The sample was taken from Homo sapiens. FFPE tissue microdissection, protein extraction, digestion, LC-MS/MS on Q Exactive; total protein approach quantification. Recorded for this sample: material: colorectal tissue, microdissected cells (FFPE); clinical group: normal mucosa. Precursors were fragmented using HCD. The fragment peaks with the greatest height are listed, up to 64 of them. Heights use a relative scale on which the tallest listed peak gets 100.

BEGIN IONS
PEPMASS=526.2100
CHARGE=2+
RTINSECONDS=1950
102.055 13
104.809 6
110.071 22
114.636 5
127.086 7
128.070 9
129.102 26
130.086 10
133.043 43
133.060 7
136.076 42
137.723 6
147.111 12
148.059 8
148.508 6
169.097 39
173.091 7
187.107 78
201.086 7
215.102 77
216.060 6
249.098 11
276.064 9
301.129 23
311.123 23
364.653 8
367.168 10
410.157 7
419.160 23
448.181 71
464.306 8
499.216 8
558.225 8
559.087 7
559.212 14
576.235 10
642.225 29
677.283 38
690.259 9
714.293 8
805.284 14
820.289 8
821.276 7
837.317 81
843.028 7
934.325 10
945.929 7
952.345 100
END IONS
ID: VDC[Carbamidomethyl]TQHYE
Estimated probability: 99%
Precursor mass error: -2.1 ppm
Measured neutral mass: 1050.405 Da
Annotation:
102.055: imm E
110.071: imm H
133.043: imm C(cam)
136.076: imm Y
148.059: y(1)
187.107: a(2)
215.102: b(2)
276.064: int. DC[Carbamidomethyl]
301.129: int. HY
311.123: y(2)
367.168: int. TQH
410.157: y(6)-H2O++
419.160: y(6)++
448.181: y(3)
558.225: y(4)-H2O
559.212: y(4)-NH3
576.235: y(4)
677.283: y(5)
820.289: y(6)-NH3
837.317: y(6)
934.325: y(7)-H2O
952.345: y(7)